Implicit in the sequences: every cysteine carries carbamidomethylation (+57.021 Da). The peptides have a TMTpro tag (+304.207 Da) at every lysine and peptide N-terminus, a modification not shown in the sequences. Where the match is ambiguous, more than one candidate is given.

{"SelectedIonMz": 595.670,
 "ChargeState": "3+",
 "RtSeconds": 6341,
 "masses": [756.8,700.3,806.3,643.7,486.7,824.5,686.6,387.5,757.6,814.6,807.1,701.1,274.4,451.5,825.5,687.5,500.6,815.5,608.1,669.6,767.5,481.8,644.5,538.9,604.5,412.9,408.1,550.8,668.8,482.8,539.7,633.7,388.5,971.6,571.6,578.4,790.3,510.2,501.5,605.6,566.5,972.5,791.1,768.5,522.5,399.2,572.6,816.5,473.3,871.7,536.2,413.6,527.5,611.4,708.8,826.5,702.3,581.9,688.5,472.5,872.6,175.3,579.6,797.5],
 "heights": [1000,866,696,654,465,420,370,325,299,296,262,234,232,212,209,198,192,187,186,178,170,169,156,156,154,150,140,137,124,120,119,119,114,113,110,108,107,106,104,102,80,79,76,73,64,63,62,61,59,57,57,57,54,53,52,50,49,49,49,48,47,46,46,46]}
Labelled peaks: 175.3 y1 +R; 274.4 y2 +V; 387.5 y3 +I; 500.6 y4 +L; 571.6 y5 +A; 686.6 y6 +N[Deamidated]; 814.6 y7 +Q; 408.1 y7²⁺; 510.2 y9²⁺ +GF; 604.5 b3 +LGE; 767.5 b4 +Y; 824.5 b5 +G; 971.6 b6 +F; 486.7 b6²⁺; 608.1 b8²⁺ +QN[Deamidated]; 643.7 b9²⁺ +A; 700.3 b10²⁺ +L; 756.8 b11²⁺ +I; 806.3 b12²⁺ +V; 388.5 y3+i; 687.5 y6+i; 768.5 b4+i; 815.5 y7+i; 825.5 b5+i; 972.5 b6+i
Best candidate: LGEYGFQN[Deamidated]ALIVR - 90% or LGEYGFQ[Deamidated]NALIVR - 10%
Formula: C76[13C]7H130N18[15N]2O23; Monoisotopic mass: 1783.9793 Da; Intensity explained: 65%; Bonds covered: 10 of 12

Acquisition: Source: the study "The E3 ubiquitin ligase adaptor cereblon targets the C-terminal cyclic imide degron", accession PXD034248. Sample species: Homo sapiens. The peptides come from proteins digested with trypsin. Fragmentation type: CID. Fragments were measured at unit resolution, so match them within 0.5 m/z.